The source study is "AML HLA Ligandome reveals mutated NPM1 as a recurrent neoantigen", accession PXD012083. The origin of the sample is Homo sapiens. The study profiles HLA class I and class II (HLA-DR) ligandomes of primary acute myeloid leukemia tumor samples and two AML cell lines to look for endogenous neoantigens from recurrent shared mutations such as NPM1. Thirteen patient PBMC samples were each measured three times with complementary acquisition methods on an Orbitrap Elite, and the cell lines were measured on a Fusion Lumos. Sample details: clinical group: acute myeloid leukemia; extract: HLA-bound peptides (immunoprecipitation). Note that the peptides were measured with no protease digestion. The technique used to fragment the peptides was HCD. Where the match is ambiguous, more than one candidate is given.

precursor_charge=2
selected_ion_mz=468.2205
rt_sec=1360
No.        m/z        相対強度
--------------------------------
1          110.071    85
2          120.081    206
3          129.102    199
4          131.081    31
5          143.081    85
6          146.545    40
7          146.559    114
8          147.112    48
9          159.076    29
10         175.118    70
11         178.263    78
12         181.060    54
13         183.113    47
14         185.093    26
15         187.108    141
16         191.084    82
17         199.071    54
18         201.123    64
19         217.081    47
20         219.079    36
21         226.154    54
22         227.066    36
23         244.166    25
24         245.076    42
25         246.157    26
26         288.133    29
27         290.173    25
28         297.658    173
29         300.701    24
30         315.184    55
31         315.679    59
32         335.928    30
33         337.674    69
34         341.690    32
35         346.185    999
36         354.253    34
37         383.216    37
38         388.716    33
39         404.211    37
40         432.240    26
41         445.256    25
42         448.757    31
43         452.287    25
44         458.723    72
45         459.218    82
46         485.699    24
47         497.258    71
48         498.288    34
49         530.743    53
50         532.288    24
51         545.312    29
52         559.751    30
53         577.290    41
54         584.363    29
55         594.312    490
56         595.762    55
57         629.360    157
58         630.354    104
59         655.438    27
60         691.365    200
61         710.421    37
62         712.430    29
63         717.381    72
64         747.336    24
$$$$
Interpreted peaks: 110.07 imm H; 175.12 y1; 217.08 a2; 227.07 b2-H2O; 245.08 b2; 246.16 y2; 297.66 y5++; 337.67 y6-NH3++; 346.19 y6++; 383.22 y3; 459.22 parent-H2O++; 497.26 y4; 577.29 y5-NH3; 594.31 y5; 691.37 y6
Leading candidate: EDPPNHAR (confidence 99%)
Modified residues: none
Chemical formula: C38H58N14O14
Theoretical neutral mass: 934.4257 Da
Share of listed intensity explained: 48%
Backbone bonds with an ion: 6 of 7
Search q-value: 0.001
Source protein: DNA (cytosine-5)-methyltransferase 1 (DNMT1, P26358)
Position in protein: 1097-1104
Organism: Homo sapiens
Precursor neutral mass: 934.426 Da
Residues the ladder does not order: E1-D2